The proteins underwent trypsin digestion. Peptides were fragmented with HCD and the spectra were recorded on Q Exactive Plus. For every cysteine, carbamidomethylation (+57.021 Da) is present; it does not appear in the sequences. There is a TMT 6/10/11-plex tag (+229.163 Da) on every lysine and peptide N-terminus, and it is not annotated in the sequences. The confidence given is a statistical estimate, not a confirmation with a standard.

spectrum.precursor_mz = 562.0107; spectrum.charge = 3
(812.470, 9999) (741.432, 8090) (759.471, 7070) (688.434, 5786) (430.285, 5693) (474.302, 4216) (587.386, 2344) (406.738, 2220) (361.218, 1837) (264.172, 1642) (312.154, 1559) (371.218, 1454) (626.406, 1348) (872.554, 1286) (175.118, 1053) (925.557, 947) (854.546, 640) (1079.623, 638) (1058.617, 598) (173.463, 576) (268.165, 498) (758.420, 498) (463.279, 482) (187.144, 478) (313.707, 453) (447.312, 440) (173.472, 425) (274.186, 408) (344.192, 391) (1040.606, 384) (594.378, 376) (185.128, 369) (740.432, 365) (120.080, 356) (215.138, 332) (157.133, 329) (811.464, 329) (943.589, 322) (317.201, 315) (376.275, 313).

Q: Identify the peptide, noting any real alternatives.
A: SLPVDALATILSVR 99%

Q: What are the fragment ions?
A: 157.13 [internal AL-CO], 175.12 [y1], 185.13 [internal AL], 187.14 [internal TI-CO], 215.14 [internal TI], 274.19 [y2], 312.15 [internal PVD], 317.20 [b1], 344.19 [y3-NH3], 361.22 [y3], 430.29 [b2], 474.30 [y4], 587.39 [y5], 626.41 [b4], 688.43 [y6], 741.43 [b5], 759.47 [y7], 812.47 [b6], 854.55 [y8-H2O], 872.55 [y8], 925.56 [b7], 943.59 [y9], 1040.61 [y10-H2O], 1058.62 [y10], 1079.62 [b9-H2O]